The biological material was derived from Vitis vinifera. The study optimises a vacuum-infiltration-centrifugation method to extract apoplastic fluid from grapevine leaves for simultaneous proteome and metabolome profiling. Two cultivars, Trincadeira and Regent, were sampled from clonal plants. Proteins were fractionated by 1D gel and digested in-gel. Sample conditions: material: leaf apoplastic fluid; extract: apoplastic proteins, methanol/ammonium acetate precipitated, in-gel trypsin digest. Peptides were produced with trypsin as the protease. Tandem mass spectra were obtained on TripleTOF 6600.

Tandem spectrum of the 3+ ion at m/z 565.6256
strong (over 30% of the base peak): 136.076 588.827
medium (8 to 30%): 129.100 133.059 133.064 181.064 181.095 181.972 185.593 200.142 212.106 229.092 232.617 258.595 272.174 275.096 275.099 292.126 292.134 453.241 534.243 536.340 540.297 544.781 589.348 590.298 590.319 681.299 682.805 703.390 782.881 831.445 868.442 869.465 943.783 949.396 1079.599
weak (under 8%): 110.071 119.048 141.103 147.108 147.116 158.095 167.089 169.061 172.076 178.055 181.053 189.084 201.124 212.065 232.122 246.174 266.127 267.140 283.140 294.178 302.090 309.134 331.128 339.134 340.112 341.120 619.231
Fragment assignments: 147.116 [y1], 246.174 [y2], 868.442 [y8], 292.126 [b2], 129.100 [y1-H2O], 275.099 [b2-NH3], 110.071 [imm(H)], 136.076 [imm(Y)]
Peptide call: YQNNPPLSAQAHQVK
Match confidence: high
Mods: none; Molecular formula: C74H115N23O23; Explained intensity: 21%; Observed mass: 1693.855 Da